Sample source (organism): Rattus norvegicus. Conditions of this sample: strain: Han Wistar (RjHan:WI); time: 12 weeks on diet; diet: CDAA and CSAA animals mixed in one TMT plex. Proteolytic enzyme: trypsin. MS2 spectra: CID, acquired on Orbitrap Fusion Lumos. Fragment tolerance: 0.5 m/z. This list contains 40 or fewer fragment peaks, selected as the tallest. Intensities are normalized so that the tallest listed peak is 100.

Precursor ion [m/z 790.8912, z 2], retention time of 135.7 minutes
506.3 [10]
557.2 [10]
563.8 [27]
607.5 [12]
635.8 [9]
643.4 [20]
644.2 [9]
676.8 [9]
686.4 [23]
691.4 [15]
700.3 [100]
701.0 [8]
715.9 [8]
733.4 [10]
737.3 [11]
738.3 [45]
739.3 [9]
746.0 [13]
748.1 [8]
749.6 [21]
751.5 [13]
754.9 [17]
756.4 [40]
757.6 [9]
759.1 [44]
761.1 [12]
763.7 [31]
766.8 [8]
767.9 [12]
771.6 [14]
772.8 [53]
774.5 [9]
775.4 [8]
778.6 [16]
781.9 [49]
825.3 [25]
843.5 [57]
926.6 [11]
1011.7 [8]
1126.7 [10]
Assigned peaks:
738.3 → y7
825.3 → y8
506.3 → b2
643.4 → b3
756.4 → b4
843.5 → b5
1011.7 → b7
1126.7 → b8
607.5 → b9(2+)
700.3 → b11(2+)
781.9 → p-H2O(2+)
644.2 → b3 13C
739.3 → y7 13C
757.6 → b4 13C
Top hit: (tmt)-LYHISPADSGEY, 0.99
Calculated monoisotopic mass: 1579.7721 Da
Mass error: -2.7 ppm
Explained intensity: 49%
Protein's organism: Rattus norvegicus
Peptide ends: one end was not made by the enzyme
Order not shown by the fragments: L1-Y2, P6-A7, G10-E11